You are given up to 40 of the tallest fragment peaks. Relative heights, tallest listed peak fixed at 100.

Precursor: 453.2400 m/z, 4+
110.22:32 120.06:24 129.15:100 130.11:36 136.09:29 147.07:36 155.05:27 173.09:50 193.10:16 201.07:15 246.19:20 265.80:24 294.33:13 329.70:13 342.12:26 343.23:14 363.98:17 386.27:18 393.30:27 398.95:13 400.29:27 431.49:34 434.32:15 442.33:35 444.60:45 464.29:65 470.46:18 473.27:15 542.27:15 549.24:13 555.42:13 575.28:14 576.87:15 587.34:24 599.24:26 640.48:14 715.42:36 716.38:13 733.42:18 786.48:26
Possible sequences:
  AEKGYIHAGPAGAGHFVK (confidence 99%)
Mods: none; Elemental formula: C83H124N24O22; Calculated mass: 1808.9322 Da; Error: -0.7 ppm; Share of listed intensity explained: 65%; Cleavages seen: 14 of 17; Precursor neutral mass: 1808.931 Da; Order not fixed by the main ion series: A1-E2, K3-G4, A8-G9
Peak labels: 147.07 y1, 246.19 y2, 393.30 y3, 265.80 y4^2, 587.34 y5, 294.33 y5^2, 329.70 y6^2, 715.42 y7, 786.48 y8, 442.33 y9^2, 575.28 y12^2, 201.07 b2, 386.27 b4, 549.24 b5, 400.29 b7^2, 464.29 b9^2, 576.87 b12^2, 129.15 y1-H2O, 173.09 a2, 110.22 immonium H, 120.06 immonium F, 136.09 immonium Y, 716.38 y7 isotope

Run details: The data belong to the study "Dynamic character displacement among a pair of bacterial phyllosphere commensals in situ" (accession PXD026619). The study covers Rhizobium sp. Leaf68 and Sphingomonas sp. Leaf257. The proteins underwent trypsin digestion. Fragment spectra were generated by HCD and measured on Orbitrap Fusion. Fragments were measured at unit resolution, so match them within 0.5 m/z.